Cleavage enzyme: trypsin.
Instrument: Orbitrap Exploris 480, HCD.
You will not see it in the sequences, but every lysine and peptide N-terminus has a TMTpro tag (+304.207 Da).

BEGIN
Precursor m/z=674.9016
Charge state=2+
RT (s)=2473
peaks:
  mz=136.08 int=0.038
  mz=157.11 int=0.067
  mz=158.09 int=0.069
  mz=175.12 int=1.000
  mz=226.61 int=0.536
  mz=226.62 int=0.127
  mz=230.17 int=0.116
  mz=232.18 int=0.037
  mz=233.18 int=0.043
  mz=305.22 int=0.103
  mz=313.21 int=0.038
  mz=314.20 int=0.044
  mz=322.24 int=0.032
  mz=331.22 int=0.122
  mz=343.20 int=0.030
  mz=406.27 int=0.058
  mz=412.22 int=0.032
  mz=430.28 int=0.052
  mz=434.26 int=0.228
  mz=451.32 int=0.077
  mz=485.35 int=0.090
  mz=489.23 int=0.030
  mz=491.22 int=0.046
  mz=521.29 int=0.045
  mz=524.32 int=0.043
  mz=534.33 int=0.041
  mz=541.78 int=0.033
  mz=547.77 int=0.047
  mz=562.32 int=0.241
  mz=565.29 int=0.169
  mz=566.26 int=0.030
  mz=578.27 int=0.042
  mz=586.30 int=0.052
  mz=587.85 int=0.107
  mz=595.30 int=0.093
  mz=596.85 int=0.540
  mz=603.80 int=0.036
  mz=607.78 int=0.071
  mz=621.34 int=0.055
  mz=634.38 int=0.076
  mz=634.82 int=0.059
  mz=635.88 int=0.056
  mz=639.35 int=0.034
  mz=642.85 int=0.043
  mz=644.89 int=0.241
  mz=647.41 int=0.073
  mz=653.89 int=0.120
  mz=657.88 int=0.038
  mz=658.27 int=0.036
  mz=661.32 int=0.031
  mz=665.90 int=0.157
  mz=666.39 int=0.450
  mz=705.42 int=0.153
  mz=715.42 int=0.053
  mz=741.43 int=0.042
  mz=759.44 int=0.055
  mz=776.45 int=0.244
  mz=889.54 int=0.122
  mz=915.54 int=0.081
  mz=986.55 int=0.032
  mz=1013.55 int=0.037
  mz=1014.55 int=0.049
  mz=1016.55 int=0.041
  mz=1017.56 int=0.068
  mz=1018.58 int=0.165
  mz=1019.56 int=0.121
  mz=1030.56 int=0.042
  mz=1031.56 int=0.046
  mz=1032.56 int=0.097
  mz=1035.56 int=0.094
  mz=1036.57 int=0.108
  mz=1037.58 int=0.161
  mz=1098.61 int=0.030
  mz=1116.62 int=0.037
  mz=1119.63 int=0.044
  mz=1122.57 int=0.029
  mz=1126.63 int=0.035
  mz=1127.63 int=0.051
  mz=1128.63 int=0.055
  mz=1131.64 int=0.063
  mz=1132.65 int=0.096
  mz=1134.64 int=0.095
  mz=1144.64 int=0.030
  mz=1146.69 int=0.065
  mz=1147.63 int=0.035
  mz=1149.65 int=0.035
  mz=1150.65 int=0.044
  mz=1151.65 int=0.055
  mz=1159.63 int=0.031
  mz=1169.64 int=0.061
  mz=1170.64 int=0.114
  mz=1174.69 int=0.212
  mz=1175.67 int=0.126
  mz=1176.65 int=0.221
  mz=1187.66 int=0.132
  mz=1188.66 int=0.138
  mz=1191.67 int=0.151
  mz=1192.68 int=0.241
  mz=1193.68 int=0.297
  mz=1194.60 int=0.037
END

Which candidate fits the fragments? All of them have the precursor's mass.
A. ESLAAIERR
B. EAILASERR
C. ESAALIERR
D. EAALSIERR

A, namely ESLAAIERR.

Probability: 99%
What each peak is: 157.11 y1-H2O | 158.09 y1-NH3 | 175.12 y1 | 305.22 cleaved tag | 313.21 y2-H2O | 314.20 y2-NH3 | 331.22 y2 | 343.20 SLAA internal | 406.27 a1 | 434.26 b1 | 521.29 b2 | 587.85 b8(2+) | 634.38 b3 | 665.90 precursor-H2O(2+) | 666.39 precursor-NH3(2+) | 705.42 b4 | 715.42 y6 | 776.45 b5 | 889.54 b6 | 915.54 y8 | 1018.58 b7 | 1146.69 a8 | 1174.69 b8